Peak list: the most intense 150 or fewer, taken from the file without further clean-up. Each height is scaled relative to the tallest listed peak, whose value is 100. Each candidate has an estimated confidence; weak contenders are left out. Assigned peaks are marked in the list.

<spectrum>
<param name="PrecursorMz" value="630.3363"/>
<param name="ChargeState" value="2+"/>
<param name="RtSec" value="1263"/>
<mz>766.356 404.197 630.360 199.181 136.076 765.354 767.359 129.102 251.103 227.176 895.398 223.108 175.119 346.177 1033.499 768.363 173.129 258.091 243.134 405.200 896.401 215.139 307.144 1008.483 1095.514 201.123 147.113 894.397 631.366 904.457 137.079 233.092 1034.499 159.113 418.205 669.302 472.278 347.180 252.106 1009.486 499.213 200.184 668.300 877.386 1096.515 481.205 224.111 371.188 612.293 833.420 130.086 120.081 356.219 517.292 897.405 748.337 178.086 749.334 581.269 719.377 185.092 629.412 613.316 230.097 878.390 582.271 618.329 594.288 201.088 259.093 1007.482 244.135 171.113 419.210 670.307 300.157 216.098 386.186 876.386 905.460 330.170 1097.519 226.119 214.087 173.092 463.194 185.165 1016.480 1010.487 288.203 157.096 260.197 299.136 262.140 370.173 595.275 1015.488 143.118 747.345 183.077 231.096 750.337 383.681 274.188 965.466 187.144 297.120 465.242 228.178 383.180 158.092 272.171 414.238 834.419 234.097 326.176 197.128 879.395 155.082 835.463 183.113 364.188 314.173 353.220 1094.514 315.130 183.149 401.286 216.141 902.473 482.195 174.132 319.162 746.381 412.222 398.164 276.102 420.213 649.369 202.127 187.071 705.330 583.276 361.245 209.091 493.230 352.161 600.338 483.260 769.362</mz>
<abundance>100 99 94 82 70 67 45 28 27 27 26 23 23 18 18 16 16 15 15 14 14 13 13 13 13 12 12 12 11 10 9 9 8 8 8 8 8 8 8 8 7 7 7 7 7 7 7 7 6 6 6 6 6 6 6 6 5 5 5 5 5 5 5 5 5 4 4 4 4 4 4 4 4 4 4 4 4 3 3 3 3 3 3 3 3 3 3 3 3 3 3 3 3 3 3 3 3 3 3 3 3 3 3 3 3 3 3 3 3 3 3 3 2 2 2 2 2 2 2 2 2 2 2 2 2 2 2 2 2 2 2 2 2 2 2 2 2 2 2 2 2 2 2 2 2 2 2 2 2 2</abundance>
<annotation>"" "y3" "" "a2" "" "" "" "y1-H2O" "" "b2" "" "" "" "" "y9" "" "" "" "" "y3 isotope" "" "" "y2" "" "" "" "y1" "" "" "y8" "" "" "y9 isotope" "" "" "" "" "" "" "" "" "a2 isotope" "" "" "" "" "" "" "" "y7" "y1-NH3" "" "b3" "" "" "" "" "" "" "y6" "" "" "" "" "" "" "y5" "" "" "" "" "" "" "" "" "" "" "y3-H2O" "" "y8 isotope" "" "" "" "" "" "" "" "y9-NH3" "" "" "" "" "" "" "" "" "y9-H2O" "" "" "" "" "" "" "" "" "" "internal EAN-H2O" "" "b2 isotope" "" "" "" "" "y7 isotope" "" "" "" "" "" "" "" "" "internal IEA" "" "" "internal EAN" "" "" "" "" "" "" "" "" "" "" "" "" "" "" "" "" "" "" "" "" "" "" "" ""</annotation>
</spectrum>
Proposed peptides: {"LIEANTTIPC(+57.02)K": "almost certain, 99%"}
Mods: carbamidomethylation on C10; Calculated mass: 1258.6591 Da; Precursor error: -0.9 ppm; Share of listed intensity explained: 26%; Order not shown by the fragments: T7-I8
Probable co-eluting peptide: YSIEPSYGGER/2 at m/z 629.29, with 175.119: y1 | 251.103: b2 | 364.188: b3 | 418.205: y4 | 493.230: b4 | 581.269: y5 | 668.300: y6 | 765.354: y7 | 894.397: y8 | 897.405: b8 | 1007.482: y9 | 1094.514: y10

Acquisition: Proteolysis: trypsin. Which instrument and fragmentation? Q Exactive HF and HCD.